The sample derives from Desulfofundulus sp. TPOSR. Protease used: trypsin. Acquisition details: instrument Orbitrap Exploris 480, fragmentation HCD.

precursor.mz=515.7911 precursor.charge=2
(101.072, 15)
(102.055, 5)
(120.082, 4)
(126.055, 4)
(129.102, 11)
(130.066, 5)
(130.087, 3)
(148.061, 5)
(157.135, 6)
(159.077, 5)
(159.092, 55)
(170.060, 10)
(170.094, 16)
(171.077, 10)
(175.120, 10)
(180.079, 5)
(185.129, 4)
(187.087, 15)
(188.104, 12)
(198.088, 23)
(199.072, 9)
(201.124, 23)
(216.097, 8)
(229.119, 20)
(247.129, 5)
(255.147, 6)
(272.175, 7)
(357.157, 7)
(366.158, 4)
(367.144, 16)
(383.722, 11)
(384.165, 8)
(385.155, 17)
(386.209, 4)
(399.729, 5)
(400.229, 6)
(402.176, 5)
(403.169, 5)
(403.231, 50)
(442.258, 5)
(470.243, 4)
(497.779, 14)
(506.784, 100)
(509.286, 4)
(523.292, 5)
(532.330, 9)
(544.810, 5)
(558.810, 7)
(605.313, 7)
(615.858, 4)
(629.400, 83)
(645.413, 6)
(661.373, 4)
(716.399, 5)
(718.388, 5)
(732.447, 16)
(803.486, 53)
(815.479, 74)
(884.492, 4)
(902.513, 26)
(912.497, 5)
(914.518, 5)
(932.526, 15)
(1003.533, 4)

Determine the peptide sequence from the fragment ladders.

Precursor (2+) at m/z 515.7911: neutral mass 1029.568 Da.

y fragments, read from the C-terminus, starting with one water and one proton (19.018):
y1 148.061: +129.043 = E
y2 247.129: +99.068 = V
y3 403.231: +156.102 = R
y5 629.400: +226.169 = perhaps L/I + L/I
y6 815.479: +186.079 = W
y7 902.513: +87.034 = S
From the final y ion to the whole peptide (MH+): 128.06 = Q

The b-ion series, read from the N-terminus, with a start of 1.007 (one proton):
b2 216.097: +215.090 = a gap (could be N + T, or Q + S, in either order)
b3 402.176: +186.079 = W

Together the steps give QSW<226.169>RVE, with each open stretch written as its mass.

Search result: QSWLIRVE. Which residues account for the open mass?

226.169 Da is LI, whose residues add up to 226.168.
The whole peptide comes to 1029.561 Da, against 1029.568 measured.

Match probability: 99%
Fragment annotation:
148.061 y1
247.129 y2
403.231 y3
629.400 y5
815.479 y6
902.513 y7
216.097 b2
402.176 b3
442.258 b7++
229.119 y2-H2O
386.209 y3-NH3
399.729 y6-NH3++
884.492 y7-H2O
198.088 b2-H2O
199.072 b2-NH3
384.165 b3-H2O
385.155 b3-NH3
383.722 b6-H2O++
101.072 a1
188.104 a2
506.784 precursor-H2O++
102.055 Imm-E
159.092 Imm-W